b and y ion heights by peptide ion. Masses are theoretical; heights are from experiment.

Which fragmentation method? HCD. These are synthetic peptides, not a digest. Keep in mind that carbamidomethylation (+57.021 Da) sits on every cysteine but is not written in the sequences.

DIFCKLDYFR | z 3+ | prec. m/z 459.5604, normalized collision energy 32
1001.487/11% "y7"
841.457/83% "y6"
713.362/100% "y5"
664.312/7% "b5"
600.278/63% "y4"
574.781/53% "y8^2"
501.247/70% "y7^2"
485.251/57% "y3"
421.232/24% "y6^2"
376.187/1% "b3"
332.660/1% "b5^2"
322.187/14% "y2"
229.118/20% "b2"
175.119/17% "y1"

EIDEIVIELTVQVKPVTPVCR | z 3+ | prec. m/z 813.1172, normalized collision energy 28
1183.662/10% "y10"
1098.109/43% "y19^2"
1040.595/5% "y18^2"
976.074/26% "y17^2"
956.535/17% "y8"
941.483/16% "b8"
919.532/100% "y16^2"
869.998/83% "y15^2"
828.440/46% "y7"
812.440/62% "b7"
748.935/14% "y13^2"
699.356/12% "b6"
692.392/22% "y12^2"
641.869/5% "y11^2"
632.318/4% "y5"
600.288/13% "b5"
592.334/5% "y10^2"
531.271/9% "y4"
487.203/34% "b4"
478.771/4% "y8^2"
358.161/17% "b3"
243.134/16% "b2"
175.119/15% "y1"

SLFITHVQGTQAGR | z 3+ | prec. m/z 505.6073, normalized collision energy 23
816.432/1% "y8"
717.364/3% "y7"
657.849/100% "y12^2"
589.305/6% "y6"
584.315/23% "y11^2"
542.793/1% "b10^2"
532.284/1% "y5"
527.773/16% "y10^2"
492.269/4% "b9^2"
477.249/6% "y9^2"
431.236/2% "y4"
359.186/1% "y7^2"
348.192/5% "b3"
303.178/2% "y3"
201.123/24% "b2"
175.119/2% "y1"

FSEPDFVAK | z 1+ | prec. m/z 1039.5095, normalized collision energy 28
893.404/13% "b8"
892.441/6% "y8"
822.367/29% "b7"
805.409/10% "y7"
723.298/23% "b6"
676.366/100% "y6"
579.314/2% "y5"
576.230/10% "b5"
464.287/33% "y4"
461.203/2% "b4"
364.150/6% "b3"
317.218/14% "y3"
235.108/3% "b2"
218.150/7% "y2"
147.113/3% "y1"

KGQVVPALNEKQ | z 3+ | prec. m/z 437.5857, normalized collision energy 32
799.431/33% "y7"
702.378/14% "y6"
680.409/40% "b7"
631.341/20% "y5"
518.257/26% "y4"
512.319/62% "b5"
413.251/100% "b4"
404.214/9% "y3"
400.219/16% "y7^2"
314.182/17% "b3"
305.190/2% "b6^2"
275.171/28% "y2"
259.632/2% "y4^2"
256.663/5% "b5^2"
186.124/6% "b2"
147.076/17% "y1"

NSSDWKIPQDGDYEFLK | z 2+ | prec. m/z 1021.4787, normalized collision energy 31
1324.642/19% "y11"
1211.558/100% "y10"
986.447/8% "y8"
871.420/9% "y7"
831.400/55% "b7"
718.315/7% "b6"
590.221/18% "b5"
404.141/9% "b4"
202.082/7% "b2"
147.113/5% "y1"

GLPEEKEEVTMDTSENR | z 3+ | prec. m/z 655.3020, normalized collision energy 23
1112.547/9% "b10"
1011.499/13% "b9"
953.399/19% "y8"
912.431/8% "b8"
897.397/100% "y15^2"
852.352/29% "y7"
848.870/6% "y14^2"
784.349/7% "y13^2"
730.335/6% "b13^2"
721.311/58% "y6"
719.828/1% "y12^2"
679.811/6% "b12^2"
622.297/4% "b11^2"
606.284/31% "y5"
556.777/14% "b10^2"
526.737/1% "y9^2"
526.251/2% "b5"
506.253/10% "b9^2"
505.237/21% "y4"
477.203/13% "y8^2"
456.719/2% "b8^2"
426.679/12% "y7^2"
418.204/6% "y3"
397.208/1% "b4"
361.159/1% "y6^2"
303.646/1% "y5^2"
289.162/5% "y2"
175.119/1% "y1"
171.113/15% "b2"

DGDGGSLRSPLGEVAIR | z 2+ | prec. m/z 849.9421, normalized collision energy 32
1524.765/3% "b16"
1411.681/4% "b15"
1241.576/8% "b13"
941.541/13% "y9"
854.509/13% "y8"
792.429/91% "y16^2"
763.918/3% "y15^2"
758.343/5% "b8"
706.404/100% "y14^2"
670.826/3% "b14^2"
644.373/3% "y6"
621.291/9% "b13^2"
458.309/12% "y4"
288.203/3% "y2"
175.119/31% "y1"